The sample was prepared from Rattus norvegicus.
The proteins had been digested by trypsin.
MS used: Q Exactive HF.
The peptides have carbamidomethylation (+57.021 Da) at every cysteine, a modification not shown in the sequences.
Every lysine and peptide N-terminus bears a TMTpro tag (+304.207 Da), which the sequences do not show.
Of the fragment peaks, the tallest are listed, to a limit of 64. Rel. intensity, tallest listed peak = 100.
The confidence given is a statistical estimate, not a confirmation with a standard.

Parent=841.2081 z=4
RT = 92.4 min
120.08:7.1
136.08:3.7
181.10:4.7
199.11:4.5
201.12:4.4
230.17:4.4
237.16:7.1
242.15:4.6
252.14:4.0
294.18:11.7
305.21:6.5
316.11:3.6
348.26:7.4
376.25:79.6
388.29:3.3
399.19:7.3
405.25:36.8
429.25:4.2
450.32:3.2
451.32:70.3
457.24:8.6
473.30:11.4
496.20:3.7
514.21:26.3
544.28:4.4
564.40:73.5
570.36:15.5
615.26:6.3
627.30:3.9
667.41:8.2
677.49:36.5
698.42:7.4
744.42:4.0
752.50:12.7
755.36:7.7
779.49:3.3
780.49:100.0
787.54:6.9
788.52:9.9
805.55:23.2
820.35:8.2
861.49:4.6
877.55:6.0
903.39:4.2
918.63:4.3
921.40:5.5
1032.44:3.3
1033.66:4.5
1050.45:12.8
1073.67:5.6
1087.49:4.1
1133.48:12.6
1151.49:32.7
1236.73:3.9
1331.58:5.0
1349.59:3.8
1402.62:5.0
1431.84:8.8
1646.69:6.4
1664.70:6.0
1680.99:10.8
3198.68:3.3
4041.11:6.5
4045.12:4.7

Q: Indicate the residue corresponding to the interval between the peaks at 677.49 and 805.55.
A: The two peaks differ by 128.06; this matches glutamine (Q), residue mass 128.06.

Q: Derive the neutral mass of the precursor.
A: Neutral mass = 4 × (m/z − 1.00728) = 3360.803 Da.

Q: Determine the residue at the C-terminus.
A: Lysine [K].

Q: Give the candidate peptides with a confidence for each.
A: {"APPPLPPVYSM[Oxidation]ETETPTAEDIQLLK": "99%"}

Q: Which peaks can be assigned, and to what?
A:
| m/z | ion |
|---|---|
| 780.49 | b5 |
| 376.25 | b1 |
| 564.40 | y2 |
| 451.32 | y1 |
| 405.25 | internal PPPL |
| 677.49 | y3 |
| 514.21 | internal PTAED |
| 805.55 | y4 |
| 570.36 | b3 |
| 752.50 | a5 |
| 294.18 | internal PPV |
| 473.30 | b2 |
| 788.52 | y4-17 |
| 1431.84 | y10 |
| 457.24 | internal PPVY |
| 667.41 | b4 |
| 348.26 | a1 |
| 399.19 | internal PTAE |
| 787.54 | y4-18 |
| 305.21 | tag ion |
| 877.55 | b6 |
| 1073.67 | b8 |
| 181.10 | internal TP-18 |
| 242.15 | internal IQ |
| 1033.66 | y6 |
| 199.11 | internal TP |
| 544.28 | internal PPVYS |
| 918.63 | y5 |
| 627.30 | internal PTAEDI |
| 1236.73 | b9 |
| 136.08 | immonium Y |
| 316.11 | internal AED |

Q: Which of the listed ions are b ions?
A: b1, b2, b3, b4, b5, b6, b8 and b9.

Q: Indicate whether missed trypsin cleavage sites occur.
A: No missed sites.

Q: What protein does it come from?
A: Serine/threonine-protein phosphatase 2A 56 kDa regulatory subunit (Ppp2r5d, A0A8I6A6K6), residues 593 to 617.